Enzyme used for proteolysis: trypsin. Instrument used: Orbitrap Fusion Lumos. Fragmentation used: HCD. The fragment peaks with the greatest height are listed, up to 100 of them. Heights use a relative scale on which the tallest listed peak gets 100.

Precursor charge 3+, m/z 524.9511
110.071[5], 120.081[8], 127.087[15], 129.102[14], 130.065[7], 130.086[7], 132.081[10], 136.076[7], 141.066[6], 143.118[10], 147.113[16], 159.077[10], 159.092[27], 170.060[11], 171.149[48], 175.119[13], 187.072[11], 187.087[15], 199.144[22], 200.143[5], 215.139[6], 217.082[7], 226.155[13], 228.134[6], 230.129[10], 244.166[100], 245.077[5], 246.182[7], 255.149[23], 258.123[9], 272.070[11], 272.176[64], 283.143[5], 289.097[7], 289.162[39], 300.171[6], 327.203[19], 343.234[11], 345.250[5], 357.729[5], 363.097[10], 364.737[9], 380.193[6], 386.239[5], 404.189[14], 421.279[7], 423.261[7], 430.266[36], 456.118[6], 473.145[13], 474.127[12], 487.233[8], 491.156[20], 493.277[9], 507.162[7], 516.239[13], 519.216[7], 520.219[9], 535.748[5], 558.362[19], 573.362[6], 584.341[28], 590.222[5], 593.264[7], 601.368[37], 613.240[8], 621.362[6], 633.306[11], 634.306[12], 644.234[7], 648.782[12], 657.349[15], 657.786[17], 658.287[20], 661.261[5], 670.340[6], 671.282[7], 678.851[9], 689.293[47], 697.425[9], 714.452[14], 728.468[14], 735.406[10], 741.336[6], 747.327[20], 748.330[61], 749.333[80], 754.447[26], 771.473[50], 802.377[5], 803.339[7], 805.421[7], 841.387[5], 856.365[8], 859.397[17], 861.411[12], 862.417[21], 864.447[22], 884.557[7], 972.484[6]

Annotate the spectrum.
{"y1": 147.113, "y2": 244.166, "y3": 343.234, "y4": 430.266, "y5": 601.368, "y6": 714.452, "y6²⁺": 357.729, "y7": 771.473, "y7²⁺": 386.239, "y8": 884.557, "b2": 199.144, "b3": 327.203, "b4": 487.233, "b6": 689.293, "b7": 802.377, "b8": 859.397, "b9": 972.484, "y1-H2O": 129.102, "y1-NH3": 130.086, "y2-H2O": 226.155, "y5-NH3": 584.341, "y6-NH3": 697.425, "y7-NH3": 754.447, "y12-H2O²⁺": 678.851, "b6-H2O": 671.282, "b8-H2O": 841.387, "a2": 171.149, "internal C(cam)SD": 363.097, "internal QC(cam)SD": 491.156}

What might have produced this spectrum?
VVQC(cam)SDLGLK(carb)SVPK (good)